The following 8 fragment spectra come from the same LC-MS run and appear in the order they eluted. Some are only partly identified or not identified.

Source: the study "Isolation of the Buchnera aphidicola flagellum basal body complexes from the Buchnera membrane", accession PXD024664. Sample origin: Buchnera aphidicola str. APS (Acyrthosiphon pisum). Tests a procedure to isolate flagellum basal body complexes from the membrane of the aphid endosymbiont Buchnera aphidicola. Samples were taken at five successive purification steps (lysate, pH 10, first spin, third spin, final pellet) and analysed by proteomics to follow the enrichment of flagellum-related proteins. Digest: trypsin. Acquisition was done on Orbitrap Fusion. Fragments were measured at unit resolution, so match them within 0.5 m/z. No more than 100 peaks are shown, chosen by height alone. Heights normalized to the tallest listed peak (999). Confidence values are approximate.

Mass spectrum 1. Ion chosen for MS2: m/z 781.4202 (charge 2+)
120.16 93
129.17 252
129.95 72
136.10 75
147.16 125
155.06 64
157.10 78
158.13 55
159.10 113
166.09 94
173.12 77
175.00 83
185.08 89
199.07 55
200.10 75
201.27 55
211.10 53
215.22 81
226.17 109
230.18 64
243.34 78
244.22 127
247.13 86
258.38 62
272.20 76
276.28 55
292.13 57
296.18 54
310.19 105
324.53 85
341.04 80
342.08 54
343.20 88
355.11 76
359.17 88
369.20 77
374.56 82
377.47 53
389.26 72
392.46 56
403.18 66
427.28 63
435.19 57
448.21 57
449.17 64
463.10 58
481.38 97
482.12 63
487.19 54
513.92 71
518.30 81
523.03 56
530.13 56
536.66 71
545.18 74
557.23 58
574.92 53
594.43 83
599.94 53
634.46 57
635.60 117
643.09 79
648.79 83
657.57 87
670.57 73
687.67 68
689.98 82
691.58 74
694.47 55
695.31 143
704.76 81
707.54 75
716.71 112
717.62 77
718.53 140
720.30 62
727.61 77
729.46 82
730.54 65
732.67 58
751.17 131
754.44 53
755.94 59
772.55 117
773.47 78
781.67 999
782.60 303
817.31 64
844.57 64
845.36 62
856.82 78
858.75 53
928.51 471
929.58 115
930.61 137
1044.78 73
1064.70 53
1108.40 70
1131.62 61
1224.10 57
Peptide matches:
1. LNDYKPISIGQASR - 0.30
Precursor neutral mass: 1560.826 Da
Ions assigned: y9 = 928.51 | y7 = 718.53 | prec-H2O(2+) = 772.55 | y9+i = 929.58 | b3 = 343.20 | y1 = 175.00 | y5 = 518.30 | y1-H2O = 157.10 | imm. Y = 136.10 | a2 = 200.10 | b7 = 844.57 | b5 = 634.46 | b2-NH3 = 211.10

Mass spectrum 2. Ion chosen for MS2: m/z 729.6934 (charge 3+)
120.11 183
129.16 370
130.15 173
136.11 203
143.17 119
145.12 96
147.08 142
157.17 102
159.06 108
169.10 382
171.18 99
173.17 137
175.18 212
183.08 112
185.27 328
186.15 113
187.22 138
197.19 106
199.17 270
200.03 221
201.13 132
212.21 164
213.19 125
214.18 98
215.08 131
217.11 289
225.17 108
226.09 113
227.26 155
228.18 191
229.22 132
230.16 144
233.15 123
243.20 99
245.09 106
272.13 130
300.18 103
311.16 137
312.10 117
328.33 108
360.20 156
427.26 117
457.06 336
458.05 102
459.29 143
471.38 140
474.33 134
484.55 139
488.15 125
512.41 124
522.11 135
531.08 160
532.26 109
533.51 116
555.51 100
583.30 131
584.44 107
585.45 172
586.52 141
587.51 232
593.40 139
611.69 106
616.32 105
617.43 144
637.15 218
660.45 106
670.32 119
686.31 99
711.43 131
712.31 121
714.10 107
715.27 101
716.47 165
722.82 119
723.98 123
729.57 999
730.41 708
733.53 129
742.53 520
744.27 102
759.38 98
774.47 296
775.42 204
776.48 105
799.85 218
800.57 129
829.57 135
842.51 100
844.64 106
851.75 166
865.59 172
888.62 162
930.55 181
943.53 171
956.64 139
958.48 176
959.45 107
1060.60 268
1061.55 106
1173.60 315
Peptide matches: unknown
Precursor neutral mass: 2186.058 Da

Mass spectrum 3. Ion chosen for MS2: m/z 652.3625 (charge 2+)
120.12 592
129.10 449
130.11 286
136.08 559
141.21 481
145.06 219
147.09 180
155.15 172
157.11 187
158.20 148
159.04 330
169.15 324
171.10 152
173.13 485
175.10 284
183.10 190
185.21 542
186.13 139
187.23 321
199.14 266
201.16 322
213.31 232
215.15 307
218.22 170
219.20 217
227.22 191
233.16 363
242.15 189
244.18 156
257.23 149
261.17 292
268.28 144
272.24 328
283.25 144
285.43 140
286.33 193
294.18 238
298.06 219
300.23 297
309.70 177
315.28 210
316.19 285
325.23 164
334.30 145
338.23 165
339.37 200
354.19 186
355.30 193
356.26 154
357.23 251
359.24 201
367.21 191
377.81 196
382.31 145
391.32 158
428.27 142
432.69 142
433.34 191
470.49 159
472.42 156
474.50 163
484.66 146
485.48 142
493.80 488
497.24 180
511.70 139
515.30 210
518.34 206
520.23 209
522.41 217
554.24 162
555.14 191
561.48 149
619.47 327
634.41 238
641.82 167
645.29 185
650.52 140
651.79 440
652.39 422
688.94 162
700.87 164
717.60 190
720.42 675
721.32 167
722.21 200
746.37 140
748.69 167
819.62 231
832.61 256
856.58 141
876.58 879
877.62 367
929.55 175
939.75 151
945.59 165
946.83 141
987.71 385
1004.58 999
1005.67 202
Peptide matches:
1. MALRKAISNGDK - 0.25
Precursor neutral mass: 1302.710 Da
Ions assigned: b2-H2O = 185.21 | y1-H2O = 129.10 | b3 = 316.19 | a2 = 175.10 | y8 = 832.61 | y5 = 520.23 | y4 = 433.34 | y1 = 147.09 | b4 = 472.42

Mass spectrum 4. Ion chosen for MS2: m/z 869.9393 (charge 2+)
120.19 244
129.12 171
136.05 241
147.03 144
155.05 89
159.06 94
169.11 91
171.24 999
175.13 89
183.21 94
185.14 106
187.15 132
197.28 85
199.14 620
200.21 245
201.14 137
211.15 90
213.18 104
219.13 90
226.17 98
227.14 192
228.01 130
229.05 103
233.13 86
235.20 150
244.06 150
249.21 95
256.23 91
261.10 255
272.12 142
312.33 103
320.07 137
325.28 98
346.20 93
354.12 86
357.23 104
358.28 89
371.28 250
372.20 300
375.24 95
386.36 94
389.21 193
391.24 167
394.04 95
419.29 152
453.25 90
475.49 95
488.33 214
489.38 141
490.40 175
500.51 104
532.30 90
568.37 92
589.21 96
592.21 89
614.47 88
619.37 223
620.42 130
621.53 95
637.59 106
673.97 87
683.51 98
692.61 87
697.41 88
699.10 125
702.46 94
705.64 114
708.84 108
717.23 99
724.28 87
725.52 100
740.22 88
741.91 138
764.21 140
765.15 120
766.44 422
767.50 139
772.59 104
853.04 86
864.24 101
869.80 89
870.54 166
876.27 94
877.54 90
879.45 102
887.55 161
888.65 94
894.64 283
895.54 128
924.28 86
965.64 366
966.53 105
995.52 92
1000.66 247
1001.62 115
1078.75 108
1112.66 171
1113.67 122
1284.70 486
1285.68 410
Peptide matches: unassigned
Precursor neutral mass: 1737.864 Da

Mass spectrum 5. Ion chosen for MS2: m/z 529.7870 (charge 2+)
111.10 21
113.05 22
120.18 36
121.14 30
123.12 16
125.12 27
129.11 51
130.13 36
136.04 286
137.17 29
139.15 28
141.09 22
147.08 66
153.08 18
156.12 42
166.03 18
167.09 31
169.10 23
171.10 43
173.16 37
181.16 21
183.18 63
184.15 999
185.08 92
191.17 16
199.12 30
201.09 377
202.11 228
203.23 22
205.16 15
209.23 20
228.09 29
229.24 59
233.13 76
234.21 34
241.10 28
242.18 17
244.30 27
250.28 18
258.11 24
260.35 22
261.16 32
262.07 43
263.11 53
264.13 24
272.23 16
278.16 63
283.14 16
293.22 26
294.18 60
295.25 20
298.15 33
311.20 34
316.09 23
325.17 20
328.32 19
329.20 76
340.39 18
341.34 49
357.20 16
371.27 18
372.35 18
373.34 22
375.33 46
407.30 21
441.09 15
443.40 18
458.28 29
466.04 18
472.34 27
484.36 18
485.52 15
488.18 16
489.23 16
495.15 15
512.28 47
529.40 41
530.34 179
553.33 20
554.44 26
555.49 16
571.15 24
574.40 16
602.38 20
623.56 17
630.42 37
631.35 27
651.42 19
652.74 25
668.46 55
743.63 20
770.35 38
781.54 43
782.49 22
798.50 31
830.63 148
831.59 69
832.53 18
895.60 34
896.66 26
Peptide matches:
1. YNINFLFK - 0.90
Modified residues: none
Backbone bonds with an ion: 6 of 7
Precursor neutral mass: 1057.559 Da
Order not shown by the fragments: Y1-N2
Ions assigned: y1 = 147.08 | b2 = 278.16 | y2 = 294.18 | y5 = 668.46 | y1-H2O = 129.11 | y6 = 781.54 | imm. F = 120.18 | b2-NH3 = 261.16 | y4 = 554.44 | y6+i = 782.49 | y3 = 407.30

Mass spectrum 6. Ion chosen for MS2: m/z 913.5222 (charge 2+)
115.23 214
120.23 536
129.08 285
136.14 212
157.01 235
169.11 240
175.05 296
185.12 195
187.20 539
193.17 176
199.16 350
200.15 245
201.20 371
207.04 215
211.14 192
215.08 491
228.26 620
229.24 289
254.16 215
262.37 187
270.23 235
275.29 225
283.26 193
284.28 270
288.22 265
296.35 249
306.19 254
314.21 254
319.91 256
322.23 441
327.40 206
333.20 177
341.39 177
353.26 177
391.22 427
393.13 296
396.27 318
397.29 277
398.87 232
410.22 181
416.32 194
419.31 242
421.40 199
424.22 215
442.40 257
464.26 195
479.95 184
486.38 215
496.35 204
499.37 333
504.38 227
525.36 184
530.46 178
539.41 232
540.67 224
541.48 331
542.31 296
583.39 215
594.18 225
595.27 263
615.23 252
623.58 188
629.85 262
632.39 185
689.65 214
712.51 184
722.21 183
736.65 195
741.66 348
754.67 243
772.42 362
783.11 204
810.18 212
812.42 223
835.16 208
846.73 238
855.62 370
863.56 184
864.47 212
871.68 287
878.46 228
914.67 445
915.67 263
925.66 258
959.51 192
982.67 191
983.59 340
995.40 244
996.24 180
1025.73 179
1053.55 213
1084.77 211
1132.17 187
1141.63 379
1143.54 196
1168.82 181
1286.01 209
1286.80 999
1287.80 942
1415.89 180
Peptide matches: unassigned
Precursor neutral mass: 1825.030 Da

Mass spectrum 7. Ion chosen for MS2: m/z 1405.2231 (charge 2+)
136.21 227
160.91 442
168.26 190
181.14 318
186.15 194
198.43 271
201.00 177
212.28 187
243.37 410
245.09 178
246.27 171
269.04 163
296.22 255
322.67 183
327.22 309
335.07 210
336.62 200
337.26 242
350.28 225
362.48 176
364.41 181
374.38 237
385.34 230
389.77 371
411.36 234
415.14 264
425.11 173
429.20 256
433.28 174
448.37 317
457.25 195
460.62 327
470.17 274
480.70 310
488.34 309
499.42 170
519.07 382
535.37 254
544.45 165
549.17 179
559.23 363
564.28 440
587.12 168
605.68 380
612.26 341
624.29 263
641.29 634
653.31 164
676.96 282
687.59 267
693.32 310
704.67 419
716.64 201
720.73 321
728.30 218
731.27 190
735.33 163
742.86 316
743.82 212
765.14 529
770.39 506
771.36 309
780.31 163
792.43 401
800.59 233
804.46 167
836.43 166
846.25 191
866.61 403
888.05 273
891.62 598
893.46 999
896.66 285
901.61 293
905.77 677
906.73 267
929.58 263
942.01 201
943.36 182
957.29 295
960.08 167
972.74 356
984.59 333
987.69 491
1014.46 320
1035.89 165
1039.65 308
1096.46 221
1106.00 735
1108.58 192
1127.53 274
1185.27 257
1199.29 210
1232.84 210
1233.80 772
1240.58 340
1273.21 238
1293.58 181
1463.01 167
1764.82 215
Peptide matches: unassigned
Precursor neutral mass: 2808.432 Da

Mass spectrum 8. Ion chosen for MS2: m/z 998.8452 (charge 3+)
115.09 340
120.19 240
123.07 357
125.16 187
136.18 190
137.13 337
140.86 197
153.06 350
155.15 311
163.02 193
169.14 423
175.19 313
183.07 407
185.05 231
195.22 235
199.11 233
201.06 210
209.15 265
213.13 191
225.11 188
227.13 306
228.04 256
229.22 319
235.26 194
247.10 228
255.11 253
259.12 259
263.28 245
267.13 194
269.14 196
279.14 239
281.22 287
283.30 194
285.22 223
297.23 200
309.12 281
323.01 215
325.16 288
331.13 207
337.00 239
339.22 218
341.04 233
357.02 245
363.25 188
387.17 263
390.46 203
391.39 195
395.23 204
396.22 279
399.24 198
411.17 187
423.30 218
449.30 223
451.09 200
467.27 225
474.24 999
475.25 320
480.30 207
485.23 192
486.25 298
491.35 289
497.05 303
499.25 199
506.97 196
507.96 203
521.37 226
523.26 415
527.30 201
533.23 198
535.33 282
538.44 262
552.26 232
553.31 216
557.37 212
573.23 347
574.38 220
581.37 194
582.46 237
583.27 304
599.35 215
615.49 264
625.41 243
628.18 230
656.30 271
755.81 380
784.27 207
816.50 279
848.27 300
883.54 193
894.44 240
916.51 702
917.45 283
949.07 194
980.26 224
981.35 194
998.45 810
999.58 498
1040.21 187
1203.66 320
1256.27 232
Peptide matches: not identified
Precursor neutral mass: 2993.514 Da